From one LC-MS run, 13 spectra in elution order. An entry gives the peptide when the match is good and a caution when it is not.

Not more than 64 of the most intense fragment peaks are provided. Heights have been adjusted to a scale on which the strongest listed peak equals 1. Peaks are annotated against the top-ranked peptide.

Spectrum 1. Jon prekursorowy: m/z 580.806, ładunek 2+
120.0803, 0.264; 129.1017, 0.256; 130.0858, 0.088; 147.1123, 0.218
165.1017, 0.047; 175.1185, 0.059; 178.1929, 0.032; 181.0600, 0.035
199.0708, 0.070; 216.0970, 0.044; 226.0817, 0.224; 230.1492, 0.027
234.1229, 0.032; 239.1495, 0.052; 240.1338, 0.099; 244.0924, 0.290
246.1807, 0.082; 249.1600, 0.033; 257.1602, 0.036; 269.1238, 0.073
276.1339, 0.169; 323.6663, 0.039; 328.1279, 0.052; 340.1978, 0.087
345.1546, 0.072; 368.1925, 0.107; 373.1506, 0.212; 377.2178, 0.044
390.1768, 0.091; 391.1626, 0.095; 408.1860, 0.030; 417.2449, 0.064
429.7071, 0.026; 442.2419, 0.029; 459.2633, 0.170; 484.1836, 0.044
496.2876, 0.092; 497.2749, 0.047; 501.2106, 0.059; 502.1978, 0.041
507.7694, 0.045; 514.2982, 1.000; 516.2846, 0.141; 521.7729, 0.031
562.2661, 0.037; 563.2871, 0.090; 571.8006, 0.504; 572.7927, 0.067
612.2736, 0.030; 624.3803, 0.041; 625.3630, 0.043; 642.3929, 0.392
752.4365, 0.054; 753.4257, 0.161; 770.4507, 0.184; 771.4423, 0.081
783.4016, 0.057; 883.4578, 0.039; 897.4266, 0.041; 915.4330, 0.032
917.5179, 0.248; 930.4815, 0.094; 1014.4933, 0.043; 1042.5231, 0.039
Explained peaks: {"y1 +K": 147.1123, "y2 +V": 246.1807, "y4 +GN": 417.2449, "y5 +P": 514.2982, "y6 +K": 642.3929, "y7 +Q": 770.4507, "y8 +F": 917.5179, "y8++": 459.2633, "y9++ +N": 516.2846, "b2 +EN": 244.0924, "b3 +F": 391.1626, "b8": 915.4330, "b9 +V": 1014.4933, "y1-H2O": 129.1017, "y1-NH3": 130.0858, "y5-NH3": 497.2749, "y6-NH3": 625.3630, "y7-NH3": 753.4257, "y7-NH3++": 377.2178, "y9-NH3++": 507.7694, "b2-H2O": 226.0817, "b3-H2O": 373.1506, "b4-H2O": 501.2106, "b4-NH3": 502.1978, "b8-H2O": 897.4266, "a2": 216.0970, "prec-H2O++": 571.8006, "internal-QK": 257.1602, "internal-PGN": 269.1238, "internal-FQ": 276.1339, "internal-PGNV": 368.1925, "internal-NFQ": 390.1768, "immonium F": 120.0803}
Peptide candidates:
  ENFQKPGNVK | 99%
Modified residues: none | Share of listed intensity explained: 77% | Observed mass: 1159.597 Da

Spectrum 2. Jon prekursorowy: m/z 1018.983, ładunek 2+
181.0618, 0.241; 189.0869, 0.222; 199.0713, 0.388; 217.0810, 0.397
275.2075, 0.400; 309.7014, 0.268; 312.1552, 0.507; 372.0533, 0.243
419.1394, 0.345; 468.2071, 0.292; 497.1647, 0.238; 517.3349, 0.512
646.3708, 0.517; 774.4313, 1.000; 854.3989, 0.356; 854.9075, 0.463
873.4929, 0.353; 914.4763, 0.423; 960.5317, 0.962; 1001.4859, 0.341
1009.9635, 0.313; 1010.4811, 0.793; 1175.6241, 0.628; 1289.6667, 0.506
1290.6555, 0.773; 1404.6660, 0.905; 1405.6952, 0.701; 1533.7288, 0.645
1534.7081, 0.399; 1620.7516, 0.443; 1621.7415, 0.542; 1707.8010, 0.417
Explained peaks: {"y2 +KK": 275.2075, "y4 +EL": 517.3349, "y5 +E": 646.3708, "y6 +Q": 774.4313, "y7 +V": 873.4929, "y8 +S": 960.5317, "y10 +SQ": 1175.6241, "y11 +N": 1289.6667, "y13 +ED": 1533.7288, "y14 +S": 1620.7516, "y15 +S": 1707.8010, "y15++": 854.3989, "b2 +ES": 217.0810, "b2-H2O": 199.0713, "b3-H2O": 312.1552, "a2": 189.0869, "prec-H2O++": 1009.9635, "prec-NH3++": 1010.4811, "internal-SSED": 419.1394, "y15++ isotope": 854.9075, "y14 isotope": 1621.7415}
Peptide candidates:
  ESLSSEDNSQSVQEELKK | 99%
Modified residues: none | Share of listed intensity explained: 69% | Observed mass: 2035.951 Da

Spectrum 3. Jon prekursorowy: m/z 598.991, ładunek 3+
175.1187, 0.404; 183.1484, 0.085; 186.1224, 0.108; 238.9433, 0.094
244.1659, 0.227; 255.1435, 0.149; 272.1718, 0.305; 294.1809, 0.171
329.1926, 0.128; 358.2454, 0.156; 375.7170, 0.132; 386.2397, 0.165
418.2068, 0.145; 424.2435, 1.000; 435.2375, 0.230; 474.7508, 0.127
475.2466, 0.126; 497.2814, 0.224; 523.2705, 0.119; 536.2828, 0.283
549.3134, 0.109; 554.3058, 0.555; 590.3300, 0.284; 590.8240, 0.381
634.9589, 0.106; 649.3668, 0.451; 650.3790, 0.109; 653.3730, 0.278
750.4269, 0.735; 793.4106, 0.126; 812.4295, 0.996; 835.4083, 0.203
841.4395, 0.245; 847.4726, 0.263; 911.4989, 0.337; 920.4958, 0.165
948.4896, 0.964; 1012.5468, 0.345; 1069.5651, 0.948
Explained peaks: {"y1 +R": 175.1187, "y3 +PG": 329.1926, "y5 +PA": 497.2814, "y6 +G": 554.3058, "y7 +V": 653.3730, "y8 +P": 750.4269, "y8++": 375.7170, "y9 +P": 847.4726, "y9++": 424.2435, "y17++": 841.4395, "b9": 948.4896, "b9++": 474.7508, "b10++ +P": 523.2705, "a2": 183.1484, "a9": 920.4958, "internal-PPV": 294.1809}
Peptide candidates:
  LPERPGPSNPPVGPAPGR | 90%
Modified residues: none | Share of listed intensity explained: 47% | Observed mass: 1793.951 Da
Likely also present: KGTVYLTPYR/2 at m/z 599.33, with b2 186.1224, b4 386.2397, y3 435.2375, y4 536.2828, y5 649.3668, y6 812.4295, y7 911.4989, y8 1012.5468, y9 1069.5651

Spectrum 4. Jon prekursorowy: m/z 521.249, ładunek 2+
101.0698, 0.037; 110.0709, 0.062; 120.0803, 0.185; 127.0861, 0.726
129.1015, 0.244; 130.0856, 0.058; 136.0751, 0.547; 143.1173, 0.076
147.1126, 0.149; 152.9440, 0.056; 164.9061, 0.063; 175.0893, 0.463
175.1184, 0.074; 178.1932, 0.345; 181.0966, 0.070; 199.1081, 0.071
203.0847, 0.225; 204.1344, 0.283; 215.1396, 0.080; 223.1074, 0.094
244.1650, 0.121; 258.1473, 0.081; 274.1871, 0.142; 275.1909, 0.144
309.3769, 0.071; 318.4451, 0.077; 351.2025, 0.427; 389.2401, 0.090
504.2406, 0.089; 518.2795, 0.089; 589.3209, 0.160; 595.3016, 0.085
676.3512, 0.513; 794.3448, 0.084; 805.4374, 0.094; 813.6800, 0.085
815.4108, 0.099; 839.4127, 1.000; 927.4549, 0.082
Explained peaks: {"y1 +K": 147.1126, "y3 +LE": 389.2401, "y4 +E": 518.2795, "y5 +A": 589.3209, "y6 +S": 676.3512, "y7 +Y": 839.4127, "b2 +AM": 203.0847, "y1-H2O": 129.1015, "y1-NH3": 130.0856, "y2-H2O": 258.1473, "a2": 175.0893, "immonium Y": 136.0751}
Peptide candidates:
  AMYSAELEK | 99%
Modified residues: none | Share of listed intensity explained: 49% | Observed mass: 1040.483 Da

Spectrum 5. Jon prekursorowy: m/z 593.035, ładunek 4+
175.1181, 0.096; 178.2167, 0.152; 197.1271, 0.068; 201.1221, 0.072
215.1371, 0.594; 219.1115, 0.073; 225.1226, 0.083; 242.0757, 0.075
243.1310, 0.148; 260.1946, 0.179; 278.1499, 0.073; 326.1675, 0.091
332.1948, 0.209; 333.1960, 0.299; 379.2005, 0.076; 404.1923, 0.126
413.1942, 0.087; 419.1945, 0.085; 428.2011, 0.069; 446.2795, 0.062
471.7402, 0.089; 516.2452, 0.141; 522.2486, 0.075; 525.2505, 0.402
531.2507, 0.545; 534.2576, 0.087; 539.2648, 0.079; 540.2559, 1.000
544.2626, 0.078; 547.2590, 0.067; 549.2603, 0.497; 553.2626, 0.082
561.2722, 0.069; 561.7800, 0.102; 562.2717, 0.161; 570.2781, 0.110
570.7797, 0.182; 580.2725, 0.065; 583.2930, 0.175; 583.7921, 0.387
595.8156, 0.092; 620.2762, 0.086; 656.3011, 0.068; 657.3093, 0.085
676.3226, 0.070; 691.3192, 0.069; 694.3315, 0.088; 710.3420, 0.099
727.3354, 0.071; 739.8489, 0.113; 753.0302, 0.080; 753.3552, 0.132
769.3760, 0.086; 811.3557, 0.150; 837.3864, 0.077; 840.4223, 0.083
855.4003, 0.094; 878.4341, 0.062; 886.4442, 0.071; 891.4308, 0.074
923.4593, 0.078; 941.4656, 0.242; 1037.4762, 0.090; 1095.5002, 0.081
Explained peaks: {"y1 +R": 175.1181, "y4 +HMH": 580.2725, "y9": 1095.5002, "y12++ +SAQ": 691.3192, "y13++ +P": 739.8489, "b7": 620.2762, "b10 +TLG": 891.4308, "b18-NH3++": 837.3864}
Peptide candidates:
  HPGDAAATLGPSAQDMVAVHMHR | 90%
Modified residues: none | Share of listed intensity explained: 7% | Observed mass: 2368.111 Da

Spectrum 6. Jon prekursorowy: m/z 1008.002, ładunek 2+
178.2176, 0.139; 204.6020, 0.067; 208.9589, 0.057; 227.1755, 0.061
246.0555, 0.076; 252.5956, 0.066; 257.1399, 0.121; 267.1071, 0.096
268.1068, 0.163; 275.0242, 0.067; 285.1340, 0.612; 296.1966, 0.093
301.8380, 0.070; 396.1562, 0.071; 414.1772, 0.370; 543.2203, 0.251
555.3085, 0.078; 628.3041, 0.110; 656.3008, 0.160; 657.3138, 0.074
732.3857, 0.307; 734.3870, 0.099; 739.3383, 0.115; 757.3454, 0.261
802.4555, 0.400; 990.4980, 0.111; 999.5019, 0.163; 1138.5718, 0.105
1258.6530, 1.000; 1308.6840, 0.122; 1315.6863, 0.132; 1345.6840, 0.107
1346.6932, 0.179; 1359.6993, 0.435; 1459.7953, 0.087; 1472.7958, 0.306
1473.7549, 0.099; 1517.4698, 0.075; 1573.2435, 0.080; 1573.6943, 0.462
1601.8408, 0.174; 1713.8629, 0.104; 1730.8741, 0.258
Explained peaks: {"y7": 802.4555, "y11": 1258.6530, "y12 +T": 1359.6993, "y13 +I": 1472.7958, "y14 +E": 1601.8408, "y15 +E": 1730.8741, "b2 +FH": 285.1340, "b3 +E": 414.1772, "b4 +E": 543.2203, "b5 +I": 656.3008, "b6 +T": 757.3454, "y15-NH3": 1713.8629, "b6-H2O": 739.3383, "a2": 257.1399, "prec-NH3++": 999.5019, "internal-HE": 267.1071}
Peptide candidates:
  FHEEITPMLDGITNNRK | 90%
Modified residues: none | Share of listed intensity explained: 60% | Observed mass: 2013.989 Da

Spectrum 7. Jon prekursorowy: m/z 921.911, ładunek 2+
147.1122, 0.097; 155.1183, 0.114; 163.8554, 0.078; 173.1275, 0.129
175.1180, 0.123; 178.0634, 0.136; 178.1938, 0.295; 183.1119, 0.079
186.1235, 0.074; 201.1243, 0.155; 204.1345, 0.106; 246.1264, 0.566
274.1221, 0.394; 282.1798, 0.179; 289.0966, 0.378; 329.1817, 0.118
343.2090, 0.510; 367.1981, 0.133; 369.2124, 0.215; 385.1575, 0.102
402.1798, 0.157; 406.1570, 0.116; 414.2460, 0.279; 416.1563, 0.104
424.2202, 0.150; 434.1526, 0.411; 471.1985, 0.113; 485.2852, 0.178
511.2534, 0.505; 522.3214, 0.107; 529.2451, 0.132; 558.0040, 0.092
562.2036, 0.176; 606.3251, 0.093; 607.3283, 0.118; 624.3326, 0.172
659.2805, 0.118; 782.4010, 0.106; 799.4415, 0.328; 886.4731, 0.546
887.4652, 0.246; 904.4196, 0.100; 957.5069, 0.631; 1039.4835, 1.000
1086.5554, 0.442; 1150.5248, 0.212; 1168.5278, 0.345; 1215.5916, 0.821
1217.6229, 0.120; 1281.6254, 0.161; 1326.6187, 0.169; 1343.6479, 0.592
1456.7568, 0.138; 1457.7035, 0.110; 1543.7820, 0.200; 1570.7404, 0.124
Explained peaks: {"y1 +K": 147.1122, "y2 +G": 204.1345, "y3 +Y": 367.1981, "y4 +G": 424.2202, "y5 +S": 511.2534, "y6 +I": 624.3326, "y8 +SA": 782.4010, "y10 +PC(cam)": 1039.4835, "y11 +E": 1168.5278, "y12 +I": 1281.6254, "b2 +C(cam)L": 274.1221, "b3 +C(cam)": 434.1526, "b4 +Q": 562.2036, "y2-H2O": 186.1235, "y6-H2O": 606.3251, "y11-H2O": 1150.5248, "a2": 246.1264, "a3": 406.1570, "internal-AISG": 329.1817, "internal-LC(cam)Q": 402.1798, "internal-PC(cam)SA": 416.1563, "internal-PC(cam)SAI": 529.2451}
Peptide candidates:
  C(cam)LC(cam)QIEPC(cam)SAISGYGK | 99%
Modified residues: carbamidomethylation on C1, carbamidomethylation on C3 and carbamidomethylation on C8 | Share of listed intensity explained: 40% | Observed mass: 1841.807 Da

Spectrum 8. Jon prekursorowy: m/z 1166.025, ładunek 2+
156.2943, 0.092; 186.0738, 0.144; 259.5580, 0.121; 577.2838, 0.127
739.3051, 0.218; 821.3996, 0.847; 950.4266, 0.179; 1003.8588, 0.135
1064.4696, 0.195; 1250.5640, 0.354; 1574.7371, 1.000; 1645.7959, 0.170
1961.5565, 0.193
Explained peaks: {"y4": 577.2838, "y6 +PF": 821.3996, "y7 +E": 950.4266, "y8 +N": 1064.4696, "y9 +W": 1250.5640, "y13": 1574.7371, "y14 +A": 1645.7959, "b9-H2O": 739.3051}
Peptide candidates:
  NGLGGGDDAPGGLWNEPFC(cam)LER | 90%
Modified residues: carbamidomethylation on C19 | Share of listed intensity explained: 82% | Observed mass: 2330.035 Da

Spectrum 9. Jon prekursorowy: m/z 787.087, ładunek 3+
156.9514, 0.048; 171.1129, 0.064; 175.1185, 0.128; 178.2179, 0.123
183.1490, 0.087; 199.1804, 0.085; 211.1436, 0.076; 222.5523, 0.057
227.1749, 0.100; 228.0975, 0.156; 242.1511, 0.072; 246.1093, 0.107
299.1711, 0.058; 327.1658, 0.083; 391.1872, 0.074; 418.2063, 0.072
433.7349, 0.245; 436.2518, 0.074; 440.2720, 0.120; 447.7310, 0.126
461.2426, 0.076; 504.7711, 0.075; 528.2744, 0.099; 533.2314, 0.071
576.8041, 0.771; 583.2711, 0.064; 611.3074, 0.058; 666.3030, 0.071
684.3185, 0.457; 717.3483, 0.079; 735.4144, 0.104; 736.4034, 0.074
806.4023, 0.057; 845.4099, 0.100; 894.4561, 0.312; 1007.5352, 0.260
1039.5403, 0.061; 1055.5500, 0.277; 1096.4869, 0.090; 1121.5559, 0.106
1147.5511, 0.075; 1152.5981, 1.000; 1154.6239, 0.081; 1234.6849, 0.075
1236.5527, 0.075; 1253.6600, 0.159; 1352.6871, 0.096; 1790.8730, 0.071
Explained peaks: {"y1 +R": 175.1185, "y3 +QD": 418.2063, "y4 +D": 533.2314, "y6 +AI": 717.3483, "y7 +Q": 845.4099, "y9 +PI": 1055.5500, "y9++": 528.2744, "y10 +P": 1152.5981, "y10++": 576.8041, "y11 +T": 1253.6600, "b6": 684.3185, "b8 +PI": 894.4561, "b9 +I": 1007.5352, "b6-H2O": 666.3030, "a2": 171.1129, "internal-PI-CO": 183.1490, "internal-II-CO": 199.1804, "internal-PI": 211.1436, "internal-II": 227.1749, "internal-IQ": 242.1511, "internal-PPIQ": 436.2518, "internal-PEELN": 583.2711}
Peptide candidates:
  TPEELNPIIVTPPIQAIDQDR | 99%
Modified residues: none | Share of listed intensity explained: 65% | Observed mass: 2358.239 Da

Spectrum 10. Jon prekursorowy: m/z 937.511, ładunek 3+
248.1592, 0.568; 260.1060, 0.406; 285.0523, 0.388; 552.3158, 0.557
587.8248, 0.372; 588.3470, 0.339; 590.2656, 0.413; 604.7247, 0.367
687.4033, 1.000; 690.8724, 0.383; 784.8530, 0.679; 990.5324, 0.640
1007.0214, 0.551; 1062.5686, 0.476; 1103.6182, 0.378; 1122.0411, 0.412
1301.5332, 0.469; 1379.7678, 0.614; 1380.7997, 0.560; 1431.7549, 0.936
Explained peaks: {"y2 +TK": 248.1592, "y7": 687.4033, "y13": 1379.7678, "b8": 990.5324, "b9 +L": 1103.6182, "b9++": 552.3158, "b10++ +A": 587.8248, "b13 +GEA": 1431.7549, "b19++": 1062.5686}
Peptide candidates:
  FSRPEFILLAGEAPMTLHLPGSVVTK | 60%
Observed mass: 2809.511 Da

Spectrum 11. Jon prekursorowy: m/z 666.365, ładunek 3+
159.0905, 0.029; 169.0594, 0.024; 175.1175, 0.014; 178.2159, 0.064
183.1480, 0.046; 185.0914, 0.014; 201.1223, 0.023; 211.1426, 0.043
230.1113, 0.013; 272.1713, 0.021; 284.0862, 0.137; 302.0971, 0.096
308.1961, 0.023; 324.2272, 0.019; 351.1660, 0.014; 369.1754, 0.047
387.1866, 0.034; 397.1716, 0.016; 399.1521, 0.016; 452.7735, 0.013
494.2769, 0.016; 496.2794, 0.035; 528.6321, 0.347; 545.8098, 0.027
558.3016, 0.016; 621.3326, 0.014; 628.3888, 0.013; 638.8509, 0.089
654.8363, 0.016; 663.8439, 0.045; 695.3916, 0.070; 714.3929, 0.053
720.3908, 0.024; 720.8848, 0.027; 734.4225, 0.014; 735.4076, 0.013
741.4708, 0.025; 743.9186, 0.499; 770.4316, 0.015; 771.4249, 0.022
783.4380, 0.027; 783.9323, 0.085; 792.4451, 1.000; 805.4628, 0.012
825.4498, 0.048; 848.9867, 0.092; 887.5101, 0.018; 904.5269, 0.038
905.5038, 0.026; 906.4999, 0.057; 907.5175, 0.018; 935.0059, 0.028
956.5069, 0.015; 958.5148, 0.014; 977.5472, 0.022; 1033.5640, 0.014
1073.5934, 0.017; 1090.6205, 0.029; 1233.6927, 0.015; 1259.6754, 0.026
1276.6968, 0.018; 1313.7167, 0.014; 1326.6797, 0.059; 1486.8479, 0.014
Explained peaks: {"y1 +R": 175.1175, "y5": 621.3326, "y6 +L": 734.4225, "y7 +A": 805.4628, "y8 +T": 906.4999, "y9 +A": 977.5472, "y12 +PDH": 1326.6797, "y12++": 663.8439, "y13++ +L": 720.3908, "y15++ +PL": 825.4498, "b2 +LS": 201.1223, "y12-H2O++": 654.8363, "b10-H2O": 1073.5934}
Peptide candidates:
  LSFPLLPDHATALVEAFR | 90%
Modified residues: none | Share of listed intensity explained: 10% | Observed mass: 1996.073 Da

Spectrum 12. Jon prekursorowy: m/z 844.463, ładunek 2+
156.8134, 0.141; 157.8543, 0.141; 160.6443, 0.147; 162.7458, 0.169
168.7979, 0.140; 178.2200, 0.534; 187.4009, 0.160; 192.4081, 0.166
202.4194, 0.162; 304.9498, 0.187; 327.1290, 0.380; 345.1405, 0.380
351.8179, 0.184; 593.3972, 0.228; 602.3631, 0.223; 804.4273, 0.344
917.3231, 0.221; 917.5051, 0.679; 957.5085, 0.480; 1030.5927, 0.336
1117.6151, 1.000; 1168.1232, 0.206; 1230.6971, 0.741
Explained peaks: {"y6": 602.3631, "y8 +SD": 804.4273, "y9 +L": 917.5051, "y10 +L": 1030.5927, "y11 +S": 1117.6151, "y12 +L": 1230.6971, "b3 +ESQ": 345.1405, "b3-H2O": 327.1290}
Peptide candidates:
  ESQILSLLSDIGSGIR | 90%
Modified residues: none | Share of listed intensity explained: 56% | Observed mass: 1686.911 Da

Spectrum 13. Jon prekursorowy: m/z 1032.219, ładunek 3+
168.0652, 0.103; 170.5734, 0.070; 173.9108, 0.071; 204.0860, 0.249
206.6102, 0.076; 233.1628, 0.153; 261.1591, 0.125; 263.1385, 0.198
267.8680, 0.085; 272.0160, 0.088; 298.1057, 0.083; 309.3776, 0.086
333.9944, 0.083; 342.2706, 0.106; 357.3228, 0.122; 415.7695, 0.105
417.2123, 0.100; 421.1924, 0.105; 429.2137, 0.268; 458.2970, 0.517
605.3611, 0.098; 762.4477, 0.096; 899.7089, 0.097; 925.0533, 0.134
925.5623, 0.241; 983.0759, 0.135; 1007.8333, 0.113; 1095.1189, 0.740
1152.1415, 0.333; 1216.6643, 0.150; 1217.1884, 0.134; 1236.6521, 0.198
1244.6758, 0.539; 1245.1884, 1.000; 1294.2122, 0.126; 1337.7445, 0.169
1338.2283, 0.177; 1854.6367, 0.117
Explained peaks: {"y17++": 925.0533, "y20++ +PQD": 1095.1189, "y21++ +N": 1152.1415, "y23++ +GQ": 1244.6758, "y24++ +V": 1294.2122, "y25++ +S": 1337.7445, "b2 +LF": 261.1591, "b3 +C(cam)": 421.1924, "a2": 233.1628, "y17++ isotope": 925.5623, "y23++ isotope": 1245.1884}
Peptide candidates:
  LFC(cam)SVGQNPQDVVQAIVNVISSTRPPLR | 90%
Modified residues: carbamidomethylation on C3 | Share of listed intensity explained: 50% | Observed mass: 3093.635 Da

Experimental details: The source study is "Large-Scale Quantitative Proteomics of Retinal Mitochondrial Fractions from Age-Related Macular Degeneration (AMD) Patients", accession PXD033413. Species of origin: Homo sapiens. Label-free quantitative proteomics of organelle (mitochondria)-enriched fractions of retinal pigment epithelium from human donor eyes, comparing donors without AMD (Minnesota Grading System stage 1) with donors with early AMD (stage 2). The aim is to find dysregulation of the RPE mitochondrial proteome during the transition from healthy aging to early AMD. Experimental condition: material: retinal pigment epithelium, organelle-enriched fraction; clinical group: early AMD (Minnesota Grading System stage 2). Protein digestion was performed with trypsin. MS used: Orbitrap Fusion Lumos.